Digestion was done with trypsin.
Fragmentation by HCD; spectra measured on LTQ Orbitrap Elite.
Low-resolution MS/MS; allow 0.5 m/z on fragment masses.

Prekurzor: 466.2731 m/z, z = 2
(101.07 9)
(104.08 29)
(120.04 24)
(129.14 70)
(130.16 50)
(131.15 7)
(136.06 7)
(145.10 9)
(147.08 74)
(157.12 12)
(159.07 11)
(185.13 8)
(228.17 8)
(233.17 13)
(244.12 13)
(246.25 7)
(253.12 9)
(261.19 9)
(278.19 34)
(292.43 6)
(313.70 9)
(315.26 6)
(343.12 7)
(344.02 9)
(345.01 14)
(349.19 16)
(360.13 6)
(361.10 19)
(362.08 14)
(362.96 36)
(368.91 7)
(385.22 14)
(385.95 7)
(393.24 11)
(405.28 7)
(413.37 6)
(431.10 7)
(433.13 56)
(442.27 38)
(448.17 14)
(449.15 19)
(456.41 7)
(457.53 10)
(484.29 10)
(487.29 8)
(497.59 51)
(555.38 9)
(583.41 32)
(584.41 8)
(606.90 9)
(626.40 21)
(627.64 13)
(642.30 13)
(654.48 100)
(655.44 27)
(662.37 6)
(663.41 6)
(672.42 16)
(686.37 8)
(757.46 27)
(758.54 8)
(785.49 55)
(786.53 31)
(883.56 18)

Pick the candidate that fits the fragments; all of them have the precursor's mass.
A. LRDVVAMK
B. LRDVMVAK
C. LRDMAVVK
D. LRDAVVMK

LRDVVAMK, candidate A.

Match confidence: high, 99%
Peak annotations:
immonium M	104.08
y1-H2O	129.14
y1	147.08
b2-NH3	253.12
y2-NH3	261.19
y2	278.19
y3	349.19
b3	385.22
b7²⁺	393.24
y4	448.17
a4	456.41
precursor-H2O²⁺	457.53
b4	484.29
a5	555.38
b5	583.41
b5 13C	584.41
a6	626.40
b6	654.48
b6 13C	655.44
y6	662.37
a7	757.46
b7	785.49
b7 13C	786.53